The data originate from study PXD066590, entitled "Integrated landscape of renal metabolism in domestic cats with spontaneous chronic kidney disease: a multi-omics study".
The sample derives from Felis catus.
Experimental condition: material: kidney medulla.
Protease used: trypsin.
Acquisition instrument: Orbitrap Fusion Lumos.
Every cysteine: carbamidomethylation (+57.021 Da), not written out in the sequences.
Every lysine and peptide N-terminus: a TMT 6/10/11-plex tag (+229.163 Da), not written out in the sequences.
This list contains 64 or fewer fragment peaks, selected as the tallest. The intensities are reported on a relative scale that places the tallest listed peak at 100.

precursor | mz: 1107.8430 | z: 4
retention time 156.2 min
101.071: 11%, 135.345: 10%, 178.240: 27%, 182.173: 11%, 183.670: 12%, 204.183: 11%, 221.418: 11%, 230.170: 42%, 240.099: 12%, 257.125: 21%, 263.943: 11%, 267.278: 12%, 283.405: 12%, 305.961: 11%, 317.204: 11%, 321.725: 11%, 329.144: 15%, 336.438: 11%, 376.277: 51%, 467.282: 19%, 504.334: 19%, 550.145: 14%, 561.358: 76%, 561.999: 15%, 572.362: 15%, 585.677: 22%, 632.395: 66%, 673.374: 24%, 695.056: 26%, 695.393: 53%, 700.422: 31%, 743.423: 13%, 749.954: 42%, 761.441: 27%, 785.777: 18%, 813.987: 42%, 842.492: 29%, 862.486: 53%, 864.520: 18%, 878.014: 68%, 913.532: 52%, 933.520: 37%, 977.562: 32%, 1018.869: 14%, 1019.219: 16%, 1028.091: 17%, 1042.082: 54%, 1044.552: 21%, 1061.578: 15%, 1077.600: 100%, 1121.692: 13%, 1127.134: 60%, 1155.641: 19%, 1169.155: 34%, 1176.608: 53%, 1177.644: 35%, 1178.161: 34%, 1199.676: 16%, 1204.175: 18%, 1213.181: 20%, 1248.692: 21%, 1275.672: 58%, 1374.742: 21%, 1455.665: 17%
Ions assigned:
m/z 376.277: y1
m/z 504.334: y2
m/z 561.358: y3
m/z 632.395: y4
m/z 761.441: y5
m/z 862.486: y6
m/z 933.520: y7
m/z 1061.578: y8
m/z 1176.608: y9
m/z 1275.672: y10
m/z 1374.742: y11
m/z 317.204: b1
m/z 673.374: b4
m/z 572.362: b6^2+
m/z 700.422: b8^2+
m/z 749.954: b9^2+
m/z 813.987: b10^2+
m/z 842.492: b11^2+
m/z 878.014: b12^2+
m/z 913.532: b13^2+
m/z 977.562: b14^2+
m/z 1042.082: b15^2+
m/z 1077.600: b16^2+
m/z 1127.134: b17^2+
m/z 1213.181: b19^2+
m/z 1248.692: b20^2+
m/z 743.423: y5-H2O
m/z 1044.552: y8-NH3
m/z 1169.155: b18-NH3^2+
m/z 1204.175: b19-H2O^2+
m/z 257.125: int(QQ)
m/z 329.144: int(AQE)
m/z 101.071: imm Q
m/z 230.170: tag ion
Best candidate: SLQDLKQQVQGAAQEAVTAAGSSAQQVVDQATEAGQK, very high, 99%
Mods: only the fixed ones
Molecular formula: C178[13C]12H318N51[15N]3O66
Monoisotopic mass: 4427.3501 Da
Bond coverage: 26 of 36
Organism: Felis catus